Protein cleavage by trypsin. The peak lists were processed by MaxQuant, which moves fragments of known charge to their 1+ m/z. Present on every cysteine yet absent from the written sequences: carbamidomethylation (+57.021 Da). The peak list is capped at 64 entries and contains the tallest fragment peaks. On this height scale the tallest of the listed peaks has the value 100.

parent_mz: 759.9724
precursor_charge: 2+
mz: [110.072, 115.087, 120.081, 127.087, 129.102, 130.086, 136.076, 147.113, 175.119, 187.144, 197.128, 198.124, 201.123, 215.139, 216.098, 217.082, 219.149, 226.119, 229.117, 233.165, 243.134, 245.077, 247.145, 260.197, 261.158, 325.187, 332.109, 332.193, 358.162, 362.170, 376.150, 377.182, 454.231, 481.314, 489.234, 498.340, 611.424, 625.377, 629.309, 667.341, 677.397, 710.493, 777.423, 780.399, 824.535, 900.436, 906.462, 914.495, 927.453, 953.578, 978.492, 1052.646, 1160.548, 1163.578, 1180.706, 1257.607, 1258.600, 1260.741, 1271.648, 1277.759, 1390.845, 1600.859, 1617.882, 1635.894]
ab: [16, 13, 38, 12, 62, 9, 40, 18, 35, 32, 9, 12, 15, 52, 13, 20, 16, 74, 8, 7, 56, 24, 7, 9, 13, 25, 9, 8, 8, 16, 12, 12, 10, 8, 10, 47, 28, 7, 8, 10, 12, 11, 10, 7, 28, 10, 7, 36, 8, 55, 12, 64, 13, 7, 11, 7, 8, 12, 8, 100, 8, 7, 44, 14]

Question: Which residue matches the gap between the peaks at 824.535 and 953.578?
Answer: The residue matching the gap of 129.043 is glutamate (E), residue mass 129.043.

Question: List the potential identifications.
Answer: KLPQVENVIPLLR
ID confidence: firm, 99%

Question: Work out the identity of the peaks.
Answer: 175.119 y1; 498.340 y4; 611.424 y5; 710.493 y6; 824.535 y7; 953.578 y8; 1052.646 y9; 1180.706 y10; 1277.759 y11; 1390.845 y12; 481.314 y4-17; 1260.741 y11-17; 677.397 b6-18; 325.187 internal PQV; 454.231 internal PQVE; 667.341 internal PQVENV

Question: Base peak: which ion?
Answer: The ion at m/z 1277.759 is y11, corresponding to the last 11 residues (PQVENVIPLLR), charge 1+.

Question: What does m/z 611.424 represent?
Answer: At m/z 611.424 the ion is y5, which denotes the last 5 residues (IPLLR), charge 1+.